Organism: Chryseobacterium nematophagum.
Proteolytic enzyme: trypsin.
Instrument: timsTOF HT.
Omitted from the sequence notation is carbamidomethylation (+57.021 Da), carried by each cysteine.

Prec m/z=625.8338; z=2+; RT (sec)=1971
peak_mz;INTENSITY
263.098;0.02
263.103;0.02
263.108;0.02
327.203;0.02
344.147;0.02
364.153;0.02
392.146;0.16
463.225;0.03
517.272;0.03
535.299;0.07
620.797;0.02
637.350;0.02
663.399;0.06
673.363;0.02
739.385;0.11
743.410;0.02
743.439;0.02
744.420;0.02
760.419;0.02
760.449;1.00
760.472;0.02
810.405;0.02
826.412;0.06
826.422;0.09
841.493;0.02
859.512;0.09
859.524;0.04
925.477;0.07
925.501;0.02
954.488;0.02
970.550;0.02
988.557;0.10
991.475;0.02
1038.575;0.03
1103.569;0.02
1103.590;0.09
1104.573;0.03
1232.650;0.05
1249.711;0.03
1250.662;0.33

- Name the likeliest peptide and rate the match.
  - FDEVPKNVFR (very strong, 99%)

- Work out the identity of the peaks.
  535.299: y4, 663.399: y5, 760.449: y6, 859.512: y7, 988.557: y8, 1103.590: y9, 263.103: b2, 392.146: b3, 970.550: y8-H2O, 364.153: a3, 1250.662: prec, 344.147: DEV internal

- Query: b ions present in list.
  b2 and b3.

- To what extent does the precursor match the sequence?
  m/z calculated: 625.8300. Resulting error: +6.0 ppm.

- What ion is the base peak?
  m/z: 760.449 | Ion: y6 | Description: the last 6 residues (PKNVFR), charge 1+

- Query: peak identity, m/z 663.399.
  m/z 663.399 is labelled y5, which refers to the last 5 residues (KNVFR), charge 1+.